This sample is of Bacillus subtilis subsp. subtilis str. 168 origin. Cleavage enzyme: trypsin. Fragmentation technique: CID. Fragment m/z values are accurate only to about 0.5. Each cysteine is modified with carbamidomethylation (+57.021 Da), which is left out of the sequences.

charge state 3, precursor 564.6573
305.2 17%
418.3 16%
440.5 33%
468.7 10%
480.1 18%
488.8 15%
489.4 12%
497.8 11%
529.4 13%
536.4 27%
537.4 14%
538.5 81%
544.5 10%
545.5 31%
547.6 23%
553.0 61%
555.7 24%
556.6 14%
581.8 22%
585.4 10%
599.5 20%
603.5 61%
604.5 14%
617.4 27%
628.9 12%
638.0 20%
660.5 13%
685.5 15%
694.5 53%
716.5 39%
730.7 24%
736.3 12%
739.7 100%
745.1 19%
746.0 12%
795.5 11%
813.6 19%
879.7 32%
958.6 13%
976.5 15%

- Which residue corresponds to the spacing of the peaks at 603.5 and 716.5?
  Measured gap 113.0 versus residue mass 113.1: a match to leucine or isoleucine (L/I).

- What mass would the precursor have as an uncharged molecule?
  Neutral mass = 3 × (m/z − 1.00728) = 1690.950 Da.

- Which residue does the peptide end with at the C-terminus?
  K, that is, lysine.

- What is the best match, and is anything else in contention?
  TLTSTLPVYLNALTGK
Est. probability: 0.99
Could also be: nothing close

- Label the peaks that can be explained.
  305.2 -> y3; 418.3 -> y4; 489.4 -> y5; 603.5 -> y6; 716.5 -> y7; 879.7 -> y8; 440.5 -> y8++; 538.5 -> y10++; 739.7 -> y14++; 617.4 -> b6; 813.6 -> b8; 976.5 -> b9; 488.8 -> b9++; 545.5 -> b10++; 638.0 -> b12++; 694.5 -> b13++; 745.1 -> b14++; 585.4 -> y6-H2O; 529.4 -> y10-H2O++; 795.5 -> b8-H2O; 958.6 -> b9-H2O; 536.4 -> b10-H2O++; 628.9 -> b12-H2O++; 685.5 -> b13-H2O++; 604.5 -> y6 M+1

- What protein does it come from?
  Protein translocase subunit SecA (secA, P28366), residues 107 to 122.